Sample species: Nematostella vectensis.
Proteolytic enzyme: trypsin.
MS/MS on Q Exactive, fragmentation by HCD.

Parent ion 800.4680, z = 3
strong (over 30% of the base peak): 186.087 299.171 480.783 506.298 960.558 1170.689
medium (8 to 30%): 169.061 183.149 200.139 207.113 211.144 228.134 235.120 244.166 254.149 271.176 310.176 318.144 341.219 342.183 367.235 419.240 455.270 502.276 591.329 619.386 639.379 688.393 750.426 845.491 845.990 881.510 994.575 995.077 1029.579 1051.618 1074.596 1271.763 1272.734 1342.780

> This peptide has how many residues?
The peptide is 22 residues long.

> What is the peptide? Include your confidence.
* ANLLNIAPHLATPLPIMLPVYK: secure

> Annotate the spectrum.
169.061 [b2-NH3] | 183.149 [int PL-CO] | 186.087 [b2] | 200.139 [int NL-CO] | 211.144 [int PL] | 228.134 [int NL] | 235.120 [int PH] | 271.176 [a3] | 299.171 [b3] | 310.176 [y2] | 341.219 [int NLL] | 342.183 [int PIM] | 419.240 [int IAPH] | 455.270 [int LPIM] | 480.783 [y8 2+] | 506.298 [y4] | 619.386 [y5] | 639.379 [b6] | 750.426 [y6] | 845.491 [y15 2+] | 845.990 [y15 2+ isotope] | 960.558 [y8] | 994.575 [y18 2+] | 995.077 [y18 2+ isotope] | 1170.689 [y10] | 1342.780 [y12]

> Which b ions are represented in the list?
b2, b3 and b6.

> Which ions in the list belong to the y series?
y2, y4, y5, y6, y8, y10, y12, y15 and y18.

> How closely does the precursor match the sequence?
The calculated m/z is 800.4676, so the error is +0.5 ppm.